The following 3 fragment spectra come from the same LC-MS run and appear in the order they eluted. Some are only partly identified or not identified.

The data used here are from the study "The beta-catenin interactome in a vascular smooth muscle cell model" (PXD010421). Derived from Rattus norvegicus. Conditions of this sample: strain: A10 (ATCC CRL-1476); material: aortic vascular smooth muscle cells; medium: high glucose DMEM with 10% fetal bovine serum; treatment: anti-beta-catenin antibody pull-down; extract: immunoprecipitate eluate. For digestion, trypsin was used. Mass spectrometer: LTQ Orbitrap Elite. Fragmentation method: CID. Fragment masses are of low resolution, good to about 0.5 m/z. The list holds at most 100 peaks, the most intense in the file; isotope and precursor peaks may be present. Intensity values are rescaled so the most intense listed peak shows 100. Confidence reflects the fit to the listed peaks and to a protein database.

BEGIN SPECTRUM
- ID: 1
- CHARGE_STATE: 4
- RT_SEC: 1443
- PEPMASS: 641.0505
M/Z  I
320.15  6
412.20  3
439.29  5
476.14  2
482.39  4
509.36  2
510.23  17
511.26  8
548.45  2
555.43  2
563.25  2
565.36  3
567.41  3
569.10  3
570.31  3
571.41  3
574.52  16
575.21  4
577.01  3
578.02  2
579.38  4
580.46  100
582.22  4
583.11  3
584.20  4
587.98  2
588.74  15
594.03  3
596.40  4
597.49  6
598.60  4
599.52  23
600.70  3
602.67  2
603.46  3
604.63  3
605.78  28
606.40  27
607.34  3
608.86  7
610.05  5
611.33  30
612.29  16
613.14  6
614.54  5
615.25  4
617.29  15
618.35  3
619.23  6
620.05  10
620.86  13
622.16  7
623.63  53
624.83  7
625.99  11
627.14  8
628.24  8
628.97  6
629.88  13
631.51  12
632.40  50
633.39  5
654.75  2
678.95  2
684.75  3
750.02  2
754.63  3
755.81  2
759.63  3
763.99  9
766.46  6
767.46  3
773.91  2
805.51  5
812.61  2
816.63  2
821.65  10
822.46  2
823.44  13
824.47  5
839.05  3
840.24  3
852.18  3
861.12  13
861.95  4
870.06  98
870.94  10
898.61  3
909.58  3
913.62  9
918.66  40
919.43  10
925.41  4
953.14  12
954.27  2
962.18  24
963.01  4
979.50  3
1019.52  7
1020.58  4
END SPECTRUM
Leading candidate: (+57.02)-RPGAAEPSPDGTTGHTYNQYTQR - 35%; other - 65%
Labelled peaks: 439.29 is b4; 510.23 is b5; 511.26 is b5 M+1; 580.46 is y15^3; 605.78 is y9^2; 611.33 is a6; 763.99 is y13^2; 821.65 is y14^2; 823.44 is b8; 824.47 is b8 M+1; 861.12 is y15-H2O^2; 870.06 is y15^2; 913.62 is y16^2; 953.14 is y17-H2O^2; 962.18 is y17^2

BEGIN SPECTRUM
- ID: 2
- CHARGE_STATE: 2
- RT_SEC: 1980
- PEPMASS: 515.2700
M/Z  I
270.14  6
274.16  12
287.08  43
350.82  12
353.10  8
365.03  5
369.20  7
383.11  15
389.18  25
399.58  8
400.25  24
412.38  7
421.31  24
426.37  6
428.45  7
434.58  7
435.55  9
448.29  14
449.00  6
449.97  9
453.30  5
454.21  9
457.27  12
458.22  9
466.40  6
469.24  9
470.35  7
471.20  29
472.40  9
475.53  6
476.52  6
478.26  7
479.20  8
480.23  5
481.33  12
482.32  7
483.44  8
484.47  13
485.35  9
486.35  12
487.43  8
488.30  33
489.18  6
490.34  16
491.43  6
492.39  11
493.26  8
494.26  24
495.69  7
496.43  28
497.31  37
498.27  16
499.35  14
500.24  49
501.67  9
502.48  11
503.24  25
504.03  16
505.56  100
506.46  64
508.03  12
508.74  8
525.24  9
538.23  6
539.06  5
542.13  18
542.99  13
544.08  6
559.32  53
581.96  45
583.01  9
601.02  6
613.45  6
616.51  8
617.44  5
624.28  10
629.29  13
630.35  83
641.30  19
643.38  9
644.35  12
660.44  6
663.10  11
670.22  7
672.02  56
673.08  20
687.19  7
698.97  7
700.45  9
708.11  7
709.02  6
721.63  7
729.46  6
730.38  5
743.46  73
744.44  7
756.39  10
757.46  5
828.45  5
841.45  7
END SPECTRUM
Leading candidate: ND(+57.02)LAAVDVR - 35%; (+57.02)-NDLAAVDVR - 30%; other - 35%
These differ only in where the modification sits.
Labelled peaks for the leading candidate: 270.14 is b2-NH3; 274.16 is y2; 287.08 is b2; 383.11 is b3-NH3; 389.18 is y3; 400.25 is b3; 454.21 is b4-NH3; 471.20 is b4; 488.30 is y4; 489.18 is y4 M+1; 525.24 is b5-NH3; 559.32 is y5; 624.28 is b6-NH3; 630.35 is y6; 641.30 is b6; 743.46 is y7; 744.44 is y7 M+1; 756.39 is b7; 757.46 is b7 M+1

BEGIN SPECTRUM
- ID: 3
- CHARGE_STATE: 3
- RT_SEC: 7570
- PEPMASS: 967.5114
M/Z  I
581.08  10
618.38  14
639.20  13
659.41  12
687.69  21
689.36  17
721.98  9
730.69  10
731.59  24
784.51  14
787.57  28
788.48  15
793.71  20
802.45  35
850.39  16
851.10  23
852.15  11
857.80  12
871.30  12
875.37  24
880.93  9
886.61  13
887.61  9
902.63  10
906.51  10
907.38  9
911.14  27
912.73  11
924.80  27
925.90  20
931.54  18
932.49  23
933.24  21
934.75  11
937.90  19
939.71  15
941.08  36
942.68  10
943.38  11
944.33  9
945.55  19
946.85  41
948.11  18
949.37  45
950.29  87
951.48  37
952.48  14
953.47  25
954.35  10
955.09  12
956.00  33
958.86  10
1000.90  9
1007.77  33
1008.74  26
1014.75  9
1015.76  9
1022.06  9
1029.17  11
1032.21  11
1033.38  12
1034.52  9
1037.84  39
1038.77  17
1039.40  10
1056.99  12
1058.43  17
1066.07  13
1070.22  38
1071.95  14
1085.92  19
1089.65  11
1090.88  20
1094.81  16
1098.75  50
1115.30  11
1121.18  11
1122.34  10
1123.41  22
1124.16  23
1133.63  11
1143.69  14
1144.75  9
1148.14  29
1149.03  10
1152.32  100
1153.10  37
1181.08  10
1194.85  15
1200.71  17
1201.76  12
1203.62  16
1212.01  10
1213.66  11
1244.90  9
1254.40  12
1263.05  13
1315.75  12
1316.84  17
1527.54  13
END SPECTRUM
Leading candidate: LLGFGSALLDNVDPNPENFVGAGIIQTK at M+1 - 60%; LLGFGSALLDNVDPN(+0.98)PENFVGAGIIQTK - 5%; LLGFGSALLDNVDPNPEN(+0.98)FVGAGIIQTK - 5%; other - 30%
Labelled peaks for the leading candidate: 659.41 is y6; 787.57 is y8; 788.48 is y8 M+1; 850.39 is y16^2; 886.61 is y9; 887.61 is y9 M+1; 1007.77 is b19^2; 1014.75 is y19^2; 1056.99 is b20^2; 1121.18 is b22^2; 1200.71 is b12; 1201.76 is b12 M+1; 1315.75 is b13